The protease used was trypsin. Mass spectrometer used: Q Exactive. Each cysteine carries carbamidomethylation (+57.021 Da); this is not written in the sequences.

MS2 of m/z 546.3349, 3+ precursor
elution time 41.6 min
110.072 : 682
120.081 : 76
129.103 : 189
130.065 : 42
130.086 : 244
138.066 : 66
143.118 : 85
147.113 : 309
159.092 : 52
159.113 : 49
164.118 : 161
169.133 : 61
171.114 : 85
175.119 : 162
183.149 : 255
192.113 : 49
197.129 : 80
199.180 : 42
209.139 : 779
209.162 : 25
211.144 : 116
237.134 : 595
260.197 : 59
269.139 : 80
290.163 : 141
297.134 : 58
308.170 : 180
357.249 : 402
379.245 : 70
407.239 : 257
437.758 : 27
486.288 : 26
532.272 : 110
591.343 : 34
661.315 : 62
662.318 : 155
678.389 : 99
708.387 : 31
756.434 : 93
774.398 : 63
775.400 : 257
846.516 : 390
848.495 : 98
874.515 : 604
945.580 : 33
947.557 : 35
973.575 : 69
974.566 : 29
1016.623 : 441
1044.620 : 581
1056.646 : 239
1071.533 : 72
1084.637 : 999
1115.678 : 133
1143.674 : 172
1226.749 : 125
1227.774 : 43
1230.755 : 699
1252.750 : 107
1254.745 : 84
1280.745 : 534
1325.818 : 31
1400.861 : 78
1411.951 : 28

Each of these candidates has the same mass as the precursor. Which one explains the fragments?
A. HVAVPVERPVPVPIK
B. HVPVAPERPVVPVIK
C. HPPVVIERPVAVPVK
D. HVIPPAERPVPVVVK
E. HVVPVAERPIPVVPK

Select A (HVAVPVERPVPVPIK). Looking at matched b and y ions, we get 10 for A, 5 for B, 1 for C, 3 for D and 3 for E.

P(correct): 99%
Interpreted peaks:
147.113,y1
260.197,y2
357.249,y3
1230.755,y11
1400.861,y13
237.134,b2
308.170,b3
407.239,b4
591.343,b11²⁺
1280.745,b12
129.103,y1-H2O
130.086,y1-NH3
1016.623,y9-H2O
290.163,b3-H2O
209.139,a2
379.245,a4
1252.750,a12
143.118,int(VA-CO)
169.133,int(VP-CO)
171.114,int(VA)
183.149,int(PI-CO)
197.129,int(VP)
211.144,int(PI)
678.389,int(PVERPV)
110.072,imm. H